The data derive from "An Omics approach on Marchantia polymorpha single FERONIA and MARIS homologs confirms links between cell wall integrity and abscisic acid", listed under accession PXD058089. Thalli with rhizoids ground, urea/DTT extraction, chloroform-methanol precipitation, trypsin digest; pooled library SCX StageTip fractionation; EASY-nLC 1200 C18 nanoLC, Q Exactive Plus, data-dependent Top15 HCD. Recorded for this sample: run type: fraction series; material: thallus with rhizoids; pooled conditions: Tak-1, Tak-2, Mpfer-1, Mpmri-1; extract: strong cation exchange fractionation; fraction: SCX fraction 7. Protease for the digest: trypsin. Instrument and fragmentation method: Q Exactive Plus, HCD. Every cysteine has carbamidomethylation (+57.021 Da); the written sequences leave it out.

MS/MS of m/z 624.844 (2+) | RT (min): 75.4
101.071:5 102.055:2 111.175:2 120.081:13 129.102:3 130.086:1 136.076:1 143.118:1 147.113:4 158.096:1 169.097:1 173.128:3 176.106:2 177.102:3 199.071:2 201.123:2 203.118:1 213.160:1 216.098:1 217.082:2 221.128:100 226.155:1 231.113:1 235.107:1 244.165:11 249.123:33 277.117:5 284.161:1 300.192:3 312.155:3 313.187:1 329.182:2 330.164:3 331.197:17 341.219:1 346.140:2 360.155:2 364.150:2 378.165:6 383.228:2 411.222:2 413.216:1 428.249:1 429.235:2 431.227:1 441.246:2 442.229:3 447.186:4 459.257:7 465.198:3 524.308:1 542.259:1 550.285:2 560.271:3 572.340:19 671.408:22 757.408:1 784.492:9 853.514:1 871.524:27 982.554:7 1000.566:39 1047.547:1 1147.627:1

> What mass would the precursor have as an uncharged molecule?
Taking the proton mass 1.00728 off the m/z and then multiplying by 2 gives 1247.673 Da.

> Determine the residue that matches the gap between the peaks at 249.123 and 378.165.
The spacing of 129.042 matches glutamate (E), whose residue mass is 129.043.

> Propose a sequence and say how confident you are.
TFESLVLQSPK - 99%

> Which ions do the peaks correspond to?
immonium Q = 101.071, immonium E = 102.055, immonium F = 120.081, y1-H2O = 129.102, y1-NH3 = 130.086, y1 = 147.113, SL-CO internal = 173.128, ES-H2O internal = 199.071, SL internal = 201.123, LV internal = 213.160, QS internal = 216.098, ES internal = 217.082, a2 = 221.128, y2-H2O = 226.155, b2-H2O = 231.113, y2 = 244.165, b2 = 249.123, FE internal = 277.117, SLV internal = 300.192, ESL-H2O internal = 312.155, y3-H2O = 313.187, LQS internal = 329.182, ESL internal = 330.164, y3 = 331.197, VLQ internal = 341.219, FES-H2O internal = 346.140, b3-H2O = 360.155, FES internal = 364.150, b3 = 378.165, VLQS internal = 428.249, ESLV internal = 429.235, y4-H2O = 441.246, y4-NH3 = 442.229, b4-H2O = 447.186, y4 = 459.257, b4 = 465.198, b5-H2O = 560.271, y5 = 572.340, y6 = 671.408, y7 = 784.492, y8-H2O = 853.514, y8 = 871.524, y9-H2O = 982.554, y9 = 1000.566, y10 = 1147.627

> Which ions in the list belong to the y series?
y1, y2, y3, y4, y5, y6, y7, y8, y9 and y10.

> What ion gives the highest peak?
The ion at m/z 221.128 is a2, corresponding to the first 2 residues (TF), charge 1+, minus CO.

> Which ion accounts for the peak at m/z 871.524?
m/z 871.524: y8, the last 8 residues (SLVLQSPK), charge 1+.